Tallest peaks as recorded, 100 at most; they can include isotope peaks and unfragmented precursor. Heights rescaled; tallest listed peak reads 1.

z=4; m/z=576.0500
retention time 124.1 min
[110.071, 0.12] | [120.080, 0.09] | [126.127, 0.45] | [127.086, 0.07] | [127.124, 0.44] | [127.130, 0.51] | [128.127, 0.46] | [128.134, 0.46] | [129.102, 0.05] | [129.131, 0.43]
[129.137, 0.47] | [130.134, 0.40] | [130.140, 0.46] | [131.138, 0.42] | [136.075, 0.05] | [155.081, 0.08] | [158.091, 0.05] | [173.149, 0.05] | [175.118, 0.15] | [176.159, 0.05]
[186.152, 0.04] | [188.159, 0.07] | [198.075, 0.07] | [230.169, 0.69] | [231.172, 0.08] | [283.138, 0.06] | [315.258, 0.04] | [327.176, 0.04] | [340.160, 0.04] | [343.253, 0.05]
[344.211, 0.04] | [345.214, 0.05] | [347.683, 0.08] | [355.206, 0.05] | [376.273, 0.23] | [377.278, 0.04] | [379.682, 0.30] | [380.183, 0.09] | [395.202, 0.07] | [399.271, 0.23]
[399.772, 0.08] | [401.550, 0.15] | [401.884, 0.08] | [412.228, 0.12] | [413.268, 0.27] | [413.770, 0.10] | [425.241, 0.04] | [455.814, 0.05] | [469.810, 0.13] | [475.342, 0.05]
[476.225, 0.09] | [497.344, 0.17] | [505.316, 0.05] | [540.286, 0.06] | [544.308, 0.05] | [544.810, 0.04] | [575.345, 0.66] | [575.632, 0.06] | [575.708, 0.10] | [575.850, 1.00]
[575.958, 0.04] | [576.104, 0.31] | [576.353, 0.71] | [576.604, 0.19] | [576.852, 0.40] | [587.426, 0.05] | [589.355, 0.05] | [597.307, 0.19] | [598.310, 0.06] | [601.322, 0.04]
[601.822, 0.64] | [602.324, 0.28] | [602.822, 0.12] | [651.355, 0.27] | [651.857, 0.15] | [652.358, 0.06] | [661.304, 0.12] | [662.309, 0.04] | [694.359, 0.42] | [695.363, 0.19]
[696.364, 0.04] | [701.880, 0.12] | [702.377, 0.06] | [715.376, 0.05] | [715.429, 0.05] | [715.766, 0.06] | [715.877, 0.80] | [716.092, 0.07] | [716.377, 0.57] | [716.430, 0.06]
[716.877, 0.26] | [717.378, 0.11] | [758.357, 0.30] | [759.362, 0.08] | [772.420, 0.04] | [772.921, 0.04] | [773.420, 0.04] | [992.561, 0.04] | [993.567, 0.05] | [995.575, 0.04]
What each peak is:
mz,ion
175.118,y1 +R
476.225,y4 +GPM[Oxidation]
661.304,y6 +GQ
758.357,y7 +P
379.682,y7^2+
587.426,b1 +[TMT6plex]-K[TMT6plex]
413.268,b3^2+ +TH
469.810,b4^2+ +L
544.308,b5^2+ +C[Methylthio]
601.822,b6^2+ +D
401.550,b6^3+
651.355,b7^2+ +V
715.877,b8^2+ +E
772.420,b9^2+ +I
158.091,y1-17
355.206,y3-64
412.228,y4-64
540.286,y5-64
597.307,y6-64
694.359,y7-64
347.683,y7-64^2+
127.086,internal PG-28
155.081,internal PG
283.138,internal PGQ
340.160,internal PGQG
110.071,immonium H
230.169,tag ion
126.127,tag reporter
127.124,tag reporter
127.130,tag reporter
128.127,tag reporter
128.134,tag reporter
129.131,tag reporter
129.137,tag reporter
130.134,tag reporter
130.140,tag reporter
131.138,tag reporter
231.172,tag ion iso1
380.183,y7^2+ iso1
401.884,b6^3+ iso1
413.770,b3^2+ iso1
544.810,b5^2+ iso1
598.310,y6-64 iso1
602.324,b6^2+ iso1
602.822,b6^2+ iso2
651.857,b7^2+ iso1
652.358,b7^2+ iso2
662.309,y6 iso1
695.363,y7-64 iso1
696.364,y7-64 iso2
716.377,b8^2+ iso1
716.877,b8^2+ iso2
717.378,b8^2+ iso3
759.362,y7 iso1
772.921,b9^2+ iso1
773.420,b9^2+ iso2
Peptide matches:
1. [TMT6plex]-K[TMT6plex]THLC[Methylthio]DVEIPGQGPM[Oxidation]R - almost certain, 99%
Mass error: -5.9 ppm
Backbone bonds with an ion: 11 of 15
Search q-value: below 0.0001
Observed mass: 2300.171 Da
Residues the ladder does not order: T2-H3, G11-Q12, G13-M15

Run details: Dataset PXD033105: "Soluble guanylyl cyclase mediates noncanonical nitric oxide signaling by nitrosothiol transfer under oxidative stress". Species listed for the study: Mus musculus and Rattus norvegicus. Cleavage enzyme: trypsin. Acquired on Q Exactive HF.